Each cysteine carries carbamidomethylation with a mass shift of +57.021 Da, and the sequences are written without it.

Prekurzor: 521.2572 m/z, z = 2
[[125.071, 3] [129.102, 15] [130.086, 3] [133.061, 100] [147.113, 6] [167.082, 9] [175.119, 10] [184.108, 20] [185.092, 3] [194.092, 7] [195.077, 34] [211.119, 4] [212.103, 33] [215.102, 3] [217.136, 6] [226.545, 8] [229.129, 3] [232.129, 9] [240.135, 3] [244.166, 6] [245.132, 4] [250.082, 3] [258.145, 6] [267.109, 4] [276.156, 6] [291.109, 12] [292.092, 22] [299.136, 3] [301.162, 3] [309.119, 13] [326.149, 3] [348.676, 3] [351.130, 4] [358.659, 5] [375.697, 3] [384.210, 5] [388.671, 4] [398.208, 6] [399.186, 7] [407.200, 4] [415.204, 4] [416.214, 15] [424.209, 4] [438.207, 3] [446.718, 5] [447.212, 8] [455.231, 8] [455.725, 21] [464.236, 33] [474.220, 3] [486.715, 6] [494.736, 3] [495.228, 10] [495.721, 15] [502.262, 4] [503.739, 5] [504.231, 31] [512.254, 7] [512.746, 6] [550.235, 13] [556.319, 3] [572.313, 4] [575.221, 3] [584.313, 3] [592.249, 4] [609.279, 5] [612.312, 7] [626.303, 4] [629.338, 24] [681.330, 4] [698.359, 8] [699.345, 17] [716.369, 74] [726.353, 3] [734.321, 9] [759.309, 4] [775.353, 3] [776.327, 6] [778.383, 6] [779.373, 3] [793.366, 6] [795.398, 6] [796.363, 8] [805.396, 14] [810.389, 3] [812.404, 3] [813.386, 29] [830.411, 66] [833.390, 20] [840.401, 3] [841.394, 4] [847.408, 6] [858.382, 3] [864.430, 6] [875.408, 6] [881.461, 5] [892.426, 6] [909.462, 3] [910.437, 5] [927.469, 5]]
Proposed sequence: NPNSGRPSVN
Match confidence: very high, 99%
Modifications: none
Calculated monoisotopic mass: 1040.4999 Da
Error: -0.1 ppm
Explained intensity: 62%
Bond coverage: 8 of 9
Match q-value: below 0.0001
Ion assignments:
y(1)	133.06
int PS-H2O	167.08
a(2)	184.11
int PS	185.09
b(2)-H2O	194.09
b(2)-NH3	195.08
b(2)	212.10
y(2)-NH3	215.10
y(2)	232.13
int PNS	299.14
int SGR	301.16
b(3)-NH3	309.12
b(3)	326.15
y(4)-H2O	398.21
y(4)-NH3	399.19
y(8)-NH3^2	407.20
int NSGR	415.20
y(4)	416.21
b(9)-NH3^2	446.72
b(9)^2	455.23
y(9)-NH3^2	455.73
y(9)^2	464.24
precursor-H2O^2	512.25
precursor-NH3^2	512.75
y(5)	572.31
b(6)-NH3	609.28
y(6)-NH3	612.31
b(6)	626.30
y(6)	629.34
y(7)-H2O	698.36
y(7)-NH3	699.35
y(7)	716.37
b(8)-NH3	793.37
b(8)	810.39
y(8)-H2O	812.40
y(8)-NH3	813.39
y(8)	830.41
a(9)	881.46
b(9)-NH3	892.43
b(9)	909.46
y(9)-NH3	910.44
y(9)	927.47

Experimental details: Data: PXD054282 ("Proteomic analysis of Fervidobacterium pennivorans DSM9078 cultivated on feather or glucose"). Sample species: Fervidobacterium pennivorans DSM 9078. Sample details: strain: DSM 9078; genome: CP003260. The digest was prepared with trypsin. Analysis was carried out on Orbitrap Exploris 480.